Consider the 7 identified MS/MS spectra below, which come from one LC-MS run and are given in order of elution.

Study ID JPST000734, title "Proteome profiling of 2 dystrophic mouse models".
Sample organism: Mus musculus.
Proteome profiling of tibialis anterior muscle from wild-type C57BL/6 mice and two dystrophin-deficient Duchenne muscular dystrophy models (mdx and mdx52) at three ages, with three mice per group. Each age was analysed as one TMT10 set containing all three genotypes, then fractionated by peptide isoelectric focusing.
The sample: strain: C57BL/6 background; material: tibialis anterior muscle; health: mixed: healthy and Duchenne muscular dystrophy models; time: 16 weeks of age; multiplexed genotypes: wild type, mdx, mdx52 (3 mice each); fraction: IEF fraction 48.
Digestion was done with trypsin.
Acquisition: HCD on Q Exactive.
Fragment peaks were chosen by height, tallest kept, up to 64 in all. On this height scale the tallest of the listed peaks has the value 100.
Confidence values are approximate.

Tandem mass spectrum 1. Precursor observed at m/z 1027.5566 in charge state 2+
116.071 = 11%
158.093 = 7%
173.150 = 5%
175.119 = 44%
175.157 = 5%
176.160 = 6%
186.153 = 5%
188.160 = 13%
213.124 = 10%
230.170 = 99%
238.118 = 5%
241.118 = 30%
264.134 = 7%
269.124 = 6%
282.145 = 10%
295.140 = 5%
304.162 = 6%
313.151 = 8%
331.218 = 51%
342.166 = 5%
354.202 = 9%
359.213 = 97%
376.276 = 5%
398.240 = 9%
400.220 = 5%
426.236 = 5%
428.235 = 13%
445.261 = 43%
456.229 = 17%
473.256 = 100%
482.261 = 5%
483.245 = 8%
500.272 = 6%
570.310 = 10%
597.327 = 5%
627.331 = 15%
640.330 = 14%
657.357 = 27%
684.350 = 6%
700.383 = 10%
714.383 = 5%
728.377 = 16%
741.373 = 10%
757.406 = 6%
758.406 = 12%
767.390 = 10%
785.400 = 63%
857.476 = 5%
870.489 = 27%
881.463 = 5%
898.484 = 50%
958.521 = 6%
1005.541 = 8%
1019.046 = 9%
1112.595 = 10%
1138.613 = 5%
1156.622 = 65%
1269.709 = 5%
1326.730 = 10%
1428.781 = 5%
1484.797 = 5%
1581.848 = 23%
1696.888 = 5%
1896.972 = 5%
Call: (tmt)-ENPGTGIPTTVTPE(me)IER
Probability: 0.85
Competing matches: something else - 0.15
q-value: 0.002 | Protein's organism: Mus musculus
Fragment assignments: 175.119 = y1, 304.162 = y2, 657.357 = y5, 758.406 = y6, 857.476 = y7, 958.521 = y8, 1156.622 = y10, 1269.709 = y11, 1326.730 = y12, 1484.797 = y14, 1581.848 = y15, 359.213 = b1, 473.256 = b2, 570.310 = b3, 627.331 = b4, 728.377 = b5, 785.400 = b6, 898.484 = b7, 158.093 = y1-NH3, 400.220 = y3-NH3, 640.330 = y5-NH3, 741.373 = y6-NH3, 1138.613 = y10-H2O, 456.229 = b2-NH3, 767.390 = b6-H2O, 881.463 = b7-NH3, 331.218 = a1, 445.261 = a2, 700.383 = a5, 757.406 = a6, 870.489 = a7, 1019.046 = precursor-NH3++, 213.124 = PE(me)-CO internal, 241.118 = PE(me) internal, 269.124 = NPG internal, 313.151 = PGTG internal, 342.166 = TPE(me) internal, 354.202 = PE(me)I internal, 426.236 = PGTGI internal, 483.245 = PE(me)IE internal, 500.272 = PTTVT internal, 597.327 = PTTVTP internal, 230.170 = cleaved tag

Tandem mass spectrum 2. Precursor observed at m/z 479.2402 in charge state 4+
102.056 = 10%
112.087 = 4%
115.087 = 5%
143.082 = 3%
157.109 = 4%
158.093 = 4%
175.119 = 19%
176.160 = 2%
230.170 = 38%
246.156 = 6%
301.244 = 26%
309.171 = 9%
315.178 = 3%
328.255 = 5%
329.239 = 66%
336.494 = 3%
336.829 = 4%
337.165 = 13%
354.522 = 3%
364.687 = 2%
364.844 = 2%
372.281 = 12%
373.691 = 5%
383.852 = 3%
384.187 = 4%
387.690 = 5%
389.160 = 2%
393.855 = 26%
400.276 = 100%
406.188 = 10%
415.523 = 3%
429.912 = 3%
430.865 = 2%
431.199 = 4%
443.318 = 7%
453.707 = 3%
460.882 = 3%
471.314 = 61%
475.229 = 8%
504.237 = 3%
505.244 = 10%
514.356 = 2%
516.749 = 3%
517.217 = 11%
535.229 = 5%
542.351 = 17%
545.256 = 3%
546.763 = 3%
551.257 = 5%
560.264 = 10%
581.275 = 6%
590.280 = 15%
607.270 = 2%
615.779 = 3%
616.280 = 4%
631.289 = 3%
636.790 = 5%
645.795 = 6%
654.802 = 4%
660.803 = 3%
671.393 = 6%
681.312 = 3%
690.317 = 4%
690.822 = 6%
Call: (tmt)-VAAAESM(ox)PLLLEC(cam)AR with a calcium ion in place of two protons (+37.947 Da) (unlocalised)
Probability: 0.90
Competing matches: none
Protein's organism: Mus musculus
Fragment assignments: 175.119 = y1, 246.156 = y2, 406.188 = y3, 505.244 = y8++, 329.239 = b1, 400.276 = b2, 471.314 = b3, 542.351 = b4, 671.393 = b5, 157.109 = y1-H2O, 158.093 = y1-NH3, 389.160 = y3-NH3, 301.244 = a1, 372.281 = a2, 443.318 = a3, 514.356 = a4, 115.087 = AA-CO internal, 143.082 = AA internal, 102.056 = E immonium, 112.087 = R-NH3 immonium, 230.170 = cleaved tag

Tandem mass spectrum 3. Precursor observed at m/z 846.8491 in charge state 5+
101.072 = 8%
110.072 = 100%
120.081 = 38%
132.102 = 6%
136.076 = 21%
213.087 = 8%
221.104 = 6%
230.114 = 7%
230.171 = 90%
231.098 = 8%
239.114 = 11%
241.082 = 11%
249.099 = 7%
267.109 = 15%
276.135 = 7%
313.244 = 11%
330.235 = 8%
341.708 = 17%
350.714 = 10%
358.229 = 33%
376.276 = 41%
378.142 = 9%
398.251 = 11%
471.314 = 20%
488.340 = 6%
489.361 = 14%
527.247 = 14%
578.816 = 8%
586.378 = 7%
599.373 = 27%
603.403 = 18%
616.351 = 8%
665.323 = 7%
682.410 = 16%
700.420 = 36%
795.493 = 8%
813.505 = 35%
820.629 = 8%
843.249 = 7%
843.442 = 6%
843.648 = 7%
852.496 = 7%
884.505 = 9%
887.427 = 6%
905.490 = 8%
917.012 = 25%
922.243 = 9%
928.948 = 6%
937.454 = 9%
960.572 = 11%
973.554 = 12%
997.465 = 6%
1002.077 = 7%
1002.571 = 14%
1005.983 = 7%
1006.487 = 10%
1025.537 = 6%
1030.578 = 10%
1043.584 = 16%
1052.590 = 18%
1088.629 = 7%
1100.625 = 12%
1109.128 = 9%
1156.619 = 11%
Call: (tmt)-QLQTLFQEEK(tmt)ELGTLHTEETQEGSQK(tmt)HEEL at M+3
Probability: 0.99
Competing matches: none
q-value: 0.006 | Protein's organism: Mus musculus
Fragment assignments: 132.102 = y1, 527.247 = y4, 884.505 = y5, 1156.619 = y8, 578.816 = y8++, 937.454 = y14++, 1005.983 = y15++, 358.229 = b1, 471.314 = b2, 599.373 = b3, 700.420 = b4, 813.505 = b5, 960.572 = b6, 1088.629 = b7, 852.496 = b10++, 917.012 = b11++, 973.554 = b12++, 1052.590 = b14++, 1109.128 = b15++, 928.948 = y14-NH3++, 997.465 = y15-NH3++, 682.410 = b4-H2O, 795.493 = b5-H2O, 1043.584 = b14-H2O++, 1100.625 = b15-NH3++, 330.235 = a1, 213.087 = TE-H2O internal, 221.104 = HT-H2O internal, 230.114 = QT internal, 231.098 = TE internal, 239.114 = HT internal, 249.099 = HE-H2O internal, 267.109 = HE internal, 276.135 = FQ internal, 616.351 = EEK(tmt) internal, 101.072 = Q immonium, 110.072 = H immonium, 120.081 = F immonium, 230.171 = cleaved tag, 1006.487 = y15++ iso1

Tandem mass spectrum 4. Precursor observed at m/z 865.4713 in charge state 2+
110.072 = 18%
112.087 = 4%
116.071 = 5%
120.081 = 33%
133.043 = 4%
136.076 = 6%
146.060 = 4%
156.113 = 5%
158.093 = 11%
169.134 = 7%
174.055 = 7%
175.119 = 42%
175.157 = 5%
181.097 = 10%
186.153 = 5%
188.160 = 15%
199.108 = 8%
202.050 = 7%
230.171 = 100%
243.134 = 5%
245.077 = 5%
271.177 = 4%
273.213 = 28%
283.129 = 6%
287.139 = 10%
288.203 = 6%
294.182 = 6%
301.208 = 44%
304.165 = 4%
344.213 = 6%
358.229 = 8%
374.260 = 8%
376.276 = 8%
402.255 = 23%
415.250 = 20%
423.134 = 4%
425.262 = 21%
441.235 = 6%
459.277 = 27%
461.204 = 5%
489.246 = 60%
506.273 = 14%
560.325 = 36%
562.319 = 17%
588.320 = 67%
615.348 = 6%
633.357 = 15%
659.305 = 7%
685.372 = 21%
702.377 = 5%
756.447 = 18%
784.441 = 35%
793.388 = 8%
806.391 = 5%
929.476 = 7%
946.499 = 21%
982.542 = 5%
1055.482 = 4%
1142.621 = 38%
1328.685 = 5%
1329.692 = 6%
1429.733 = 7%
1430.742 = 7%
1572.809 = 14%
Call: (tmt)-ATGEPVPTIEW(diox)LR
Probability: 0.90
Competing matches: none
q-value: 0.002 | Protein's organism: Mus musculus
Fragment assignments: 175.119 = y1, 288.203 = y2, 506.273 = y3, 946.499 = y7, 1142.621 = y9, 1328.685 = y11, 1429.733 = y12, 301.208 = b1, 402.255 = b2, 459.277 = b3, 588.320 = b4, 685.372 = b5, 784.441 = b6, 982.542 = b8, 158.093 = y1-NH3, 271.177 = y2-NH3, 489.246 = y3-NH3, 929.476 = y7-NH3, 273.213 = a1, 374.260 = a2, 560.325 = a4, 756.447 = a6, 181.097 = PT-H2O internal, 199.108 = PT internal, 243.134 = IE internal, 294.182 = PVP internal, 441.235 = PTIE internal, 461.204 = IEW(diox) internal, 659.305 = PTIEW(diox) internal, 112.087 = R-NH3 immonium, 230.171 = cleaved tag, 1329.692 = y11 iso1, 1430.742 = y12 iso1

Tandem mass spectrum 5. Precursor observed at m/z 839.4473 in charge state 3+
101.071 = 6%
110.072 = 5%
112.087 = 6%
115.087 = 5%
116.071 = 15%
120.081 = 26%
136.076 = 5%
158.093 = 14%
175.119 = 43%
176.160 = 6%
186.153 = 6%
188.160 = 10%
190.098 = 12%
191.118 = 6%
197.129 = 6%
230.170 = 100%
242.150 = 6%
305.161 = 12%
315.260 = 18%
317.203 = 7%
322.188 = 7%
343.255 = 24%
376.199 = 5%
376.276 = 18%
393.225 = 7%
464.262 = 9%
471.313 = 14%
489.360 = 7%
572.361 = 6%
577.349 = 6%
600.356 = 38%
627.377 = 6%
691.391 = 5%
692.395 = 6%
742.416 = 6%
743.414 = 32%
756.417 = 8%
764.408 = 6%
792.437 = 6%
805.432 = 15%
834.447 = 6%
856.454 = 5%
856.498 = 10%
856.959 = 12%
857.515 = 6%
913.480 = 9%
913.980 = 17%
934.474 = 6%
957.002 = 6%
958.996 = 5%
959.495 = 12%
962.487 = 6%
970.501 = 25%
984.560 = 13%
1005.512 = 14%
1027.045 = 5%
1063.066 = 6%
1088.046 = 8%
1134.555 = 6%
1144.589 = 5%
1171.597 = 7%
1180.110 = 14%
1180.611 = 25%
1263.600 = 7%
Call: (tmt)-LQEE(me)IQLREEAENNLAAFR
Probability: 0.90
Competing matches: none
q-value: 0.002 | Protein's organism: Mus musculus
Fragment assignments: 175.119 = y1, 322.188 = y2, 393.225 = y3, 464.262 = y4, 577.349 = y5, 691.391 = y6, 805.432 = y7, 934.474 = y8, 1005.512 = y9, 1134.555 = y10, 1263.600 = y11, 958.996 = y16++, 343.255 = b1, 471.313 = b2, 600.356 = b3, 743.414 = b4, 856.498 = b5, 984.560 = b6, 627.377 = b8++, 756.417 = b10++, 856.454 = b12++, 913.480 = b13++, 970.501 = b14++, 1027.045 = b15++, 158.093 = y1-NH3, 305.161 = y2-NH3, 376.199 = y3-NH3, 315.260 = a1, 572.361 = a3, 242.150 = IQ internal, 101.071 = Q immonium, 112.087 = R-NH3 immonium, 120.081 = F immonium, 230.170 = cleaved tag, 913.980 = b13++ iso1

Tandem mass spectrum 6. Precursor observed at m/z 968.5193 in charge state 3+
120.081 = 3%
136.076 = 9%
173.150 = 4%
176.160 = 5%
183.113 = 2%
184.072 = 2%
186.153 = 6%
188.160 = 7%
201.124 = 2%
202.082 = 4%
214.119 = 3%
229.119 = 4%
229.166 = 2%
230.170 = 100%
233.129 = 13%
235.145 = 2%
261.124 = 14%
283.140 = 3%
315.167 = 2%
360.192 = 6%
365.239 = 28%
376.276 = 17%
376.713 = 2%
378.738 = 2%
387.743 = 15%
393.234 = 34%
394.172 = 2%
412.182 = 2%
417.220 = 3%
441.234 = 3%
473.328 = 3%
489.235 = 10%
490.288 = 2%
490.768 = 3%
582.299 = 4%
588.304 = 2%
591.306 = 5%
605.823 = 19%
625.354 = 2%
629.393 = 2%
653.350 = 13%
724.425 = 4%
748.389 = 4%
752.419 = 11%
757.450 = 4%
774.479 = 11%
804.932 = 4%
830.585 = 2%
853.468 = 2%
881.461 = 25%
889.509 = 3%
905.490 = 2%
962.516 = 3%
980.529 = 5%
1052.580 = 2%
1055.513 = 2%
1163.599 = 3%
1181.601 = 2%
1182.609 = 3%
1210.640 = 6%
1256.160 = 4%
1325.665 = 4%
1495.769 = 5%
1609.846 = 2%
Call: (tmt)-YPYVEVNSILGIDSAYDQNRK(tmt) at M+1
Probability: 0.99
Competing matches: none
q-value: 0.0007 | Protein's organism: Mus musculus
Fragment assignments: 376.276 = y1, 774.479 = y4, 387.743 = y4++, 889.509 = y5, 1210.640 = y8, 605.823 = y8++, 1325.665 = y9, 1495.769 = y11, 748.389 = y11++, 804.932 = y12++, 393.234 = b1, 490.288 = b2, 653.350 = b3, 752.419 = b4, 881.461 = b5, 980.529 = b6, 1181.601 = b8, 629.393 = y3-NH3, 757.450 = y4-NH3, 1163.599 = b8-H2O, 365.239 = a1, 625.354 = a3, 724.425 = a4, 853.468 = a5, 962.516 = precursor-NH3+++, 183.113 = SI-H2O internal, 184.072 = NS-H2O internal, 201.124 = SI internal, 202.082 = NS internal, 214.119 = VN internal, 229.119 = VE internal, 233.129 = PY-CO internal, 261.124 = PY internal, 315.167 = NSI internal, 360.192 = PYV internal, 489.235 = PYVE internal, 588.304 = PYVEV internal, 136.076 = Y immonium, 230.170 = cleaved tag, 1182.609 = b8 iso1

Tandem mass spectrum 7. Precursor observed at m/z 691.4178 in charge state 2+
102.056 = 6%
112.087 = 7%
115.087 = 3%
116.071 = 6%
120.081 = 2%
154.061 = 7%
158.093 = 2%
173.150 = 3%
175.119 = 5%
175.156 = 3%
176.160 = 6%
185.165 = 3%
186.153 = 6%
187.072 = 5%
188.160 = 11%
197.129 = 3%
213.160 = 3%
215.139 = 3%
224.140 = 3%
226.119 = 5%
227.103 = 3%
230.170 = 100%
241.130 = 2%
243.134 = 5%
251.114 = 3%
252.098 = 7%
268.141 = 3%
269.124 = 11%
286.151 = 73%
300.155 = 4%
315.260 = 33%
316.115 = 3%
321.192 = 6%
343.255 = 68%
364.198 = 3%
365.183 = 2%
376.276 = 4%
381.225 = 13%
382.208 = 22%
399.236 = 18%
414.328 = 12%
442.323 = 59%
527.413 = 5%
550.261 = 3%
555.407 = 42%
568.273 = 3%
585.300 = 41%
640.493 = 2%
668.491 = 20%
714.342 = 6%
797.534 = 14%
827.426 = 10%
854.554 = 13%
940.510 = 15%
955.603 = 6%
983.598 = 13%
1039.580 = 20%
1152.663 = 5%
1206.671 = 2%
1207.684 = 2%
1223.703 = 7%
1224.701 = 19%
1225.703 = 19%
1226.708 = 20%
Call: (tmt)-LVILEGELE(-h2o)R
Probability: 0.90
Competing matches: none
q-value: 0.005 | Protein's organism: Mus musculus
Fragment assignments: 175.119 = y1, 286.151 = y2, 399.236 = y3, 585.300 = y5, 714.342 = y6, 827.426 = y7, 940.510 = y8, 1039.580 = y9, 343.255 = b1, 442.323 = b2, 555.407 = b3, 668.491 = b4, 797.534 = b5, 854.554 = b6, 983.598 = b7, 158.093 = y1-NH3, 268.141 = y2-H2O, 269.124 = y2-NH3, 381.225 = y3-H2O, 382.208 = y3-NH3, 568.273 = y5-NH3, 315.260 = a1, 414.328 = a2, 527.413 = a3, 640.493 = a4, 955.603 = a7, 185.165 = VI-CO internal, 187.072 = EG internal, 213.160 = VI internal, 215.139 = LE-CO internal, 243.134 = LE internal, 300.155 = LEG internal, 316.115 = EGE internal, 102.056 = E immonium, 112.087 = R-NH3 immonium, 230.170 = cleaved tag